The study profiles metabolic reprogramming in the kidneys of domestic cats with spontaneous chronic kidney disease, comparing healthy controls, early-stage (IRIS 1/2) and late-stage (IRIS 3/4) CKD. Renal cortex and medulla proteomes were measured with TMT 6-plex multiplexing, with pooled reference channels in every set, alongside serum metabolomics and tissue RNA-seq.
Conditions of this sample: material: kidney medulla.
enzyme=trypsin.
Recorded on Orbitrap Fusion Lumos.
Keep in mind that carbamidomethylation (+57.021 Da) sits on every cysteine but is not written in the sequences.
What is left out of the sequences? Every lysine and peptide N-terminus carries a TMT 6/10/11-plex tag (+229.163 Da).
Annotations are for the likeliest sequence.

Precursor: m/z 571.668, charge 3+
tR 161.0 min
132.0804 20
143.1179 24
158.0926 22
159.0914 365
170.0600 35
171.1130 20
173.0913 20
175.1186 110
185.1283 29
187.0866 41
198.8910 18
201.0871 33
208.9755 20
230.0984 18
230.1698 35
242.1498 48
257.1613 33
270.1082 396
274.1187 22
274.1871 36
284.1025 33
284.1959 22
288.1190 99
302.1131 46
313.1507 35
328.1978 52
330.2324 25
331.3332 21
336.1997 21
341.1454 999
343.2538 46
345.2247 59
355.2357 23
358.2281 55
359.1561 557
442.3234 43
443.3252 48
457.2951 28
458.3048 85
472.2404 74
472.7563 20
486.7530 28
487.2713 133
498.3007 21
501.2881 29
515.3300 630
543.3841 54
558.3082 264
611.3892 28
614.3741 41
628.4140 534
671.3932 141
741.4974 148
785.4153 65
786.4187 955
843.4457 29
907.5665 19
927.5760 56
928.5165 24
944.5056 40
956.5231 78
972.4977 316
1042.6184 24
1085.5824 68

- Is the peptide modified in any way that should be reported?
  No, none.

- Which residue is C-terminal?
  Arginine, written R.

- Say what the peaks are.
  143.1179 -> LG-CO internal, 158.0926 -> y1-NH3, 159.0914 -> imm W, 171.1130 -> LG internal, 173.0913 -> EA-CO internal, 175.1186 -> y1, 185.1283 -> AI internal, 201.0871 -> EA internal, 230.1698 -> tag ion, 242.1498 -> GLA internal, 257.1613 -> y2-NH3, 274.1187 -> DW-CO internal, 274.1871 -> y2, 284.1959 -> LLG internal, 302.1131 -> DW internal, 328.1978 -> y3-NH3, 330.2324 -> a1, 345.2247 -> y3, 355.2357 -> LGLA internal, 358.2281 -> b1, 458.3048 -> y4, 487.2713 -> b2, 498.3007 -> y5-NH3, 515.3300 -> y5, 558.3082 -> b3, 611.3892 -> y6-NH3, 628.4140 -> y6, 671.3932 -> b4, 741.4974 -> y7, 786.4187 -> b5, 927.5760 -> y8, 944.5056 -> a6, 972.4977 -> b6, 1085.5824 -> b7

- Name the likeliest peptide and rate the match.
  QEAIDWLLGLAVR (confidence 99%)

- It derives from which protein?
  RNA transcription, translation and transport factor protein (RTRAF, A0ABI7WF55), residues 77 to 89.

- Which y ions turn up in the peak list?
  y1, y2, y3, y4, y5, y6, y7 and y8.

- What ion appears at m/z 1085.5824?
  At m/z 1085.5824: b7, corresponding to the first 7 residues (QEAIDWL), charge 1+.

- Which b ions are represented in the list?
  b1, b2, b3, b4, b5, b6 and b7.